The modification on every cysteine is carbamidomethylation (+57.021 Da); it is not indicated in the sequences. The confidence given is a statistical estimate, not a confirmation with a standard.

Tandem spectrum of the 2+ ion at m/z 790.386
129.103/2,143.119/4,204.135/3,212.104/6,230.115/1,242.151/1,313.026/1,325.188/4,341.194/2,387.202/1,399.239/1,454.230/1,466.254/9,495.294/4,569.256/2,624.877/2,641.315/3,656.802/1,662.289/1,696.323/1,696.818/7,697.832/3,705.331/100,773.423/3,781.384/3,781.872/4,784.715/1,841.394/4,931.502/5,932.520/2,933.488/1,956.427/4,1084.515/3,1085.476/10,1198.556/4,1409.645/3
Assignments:
204.135  y2 +GK
341.194  y3 +H
641.315  y5 +NW
841.394  y7 +AE
956.427  y8 +D
1085.476  y9 +E
1198.556  y10 +I
656.802  y11^2+ +N
1409.645  y12 +P
705.331  y12^2+
495.294  b5
129.103  y1-H2O
696.323  y12-H2O^2+
696.818  y12-NH3^2+
143.119  a2
781.384  precursor-H2O^2+
781.872  precursor-NH3^2+
212.104  internal PN
325.188  internal IPN
454.230  internal PNIE
569.256  internal PNIED
Peptide call: GIPNIEDAENWHGK [99%]
Modified residues: none
Calculated mass: 1578.7427 Da
Share of listed intensity explained: 83%
Cleavages seen: 9 of 13
Precursor neutral mass: 1578.757 Da

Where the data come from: The analysed material came from Homo sapiens. Enzyme: trypsin. Fragment ions were generated by HCD.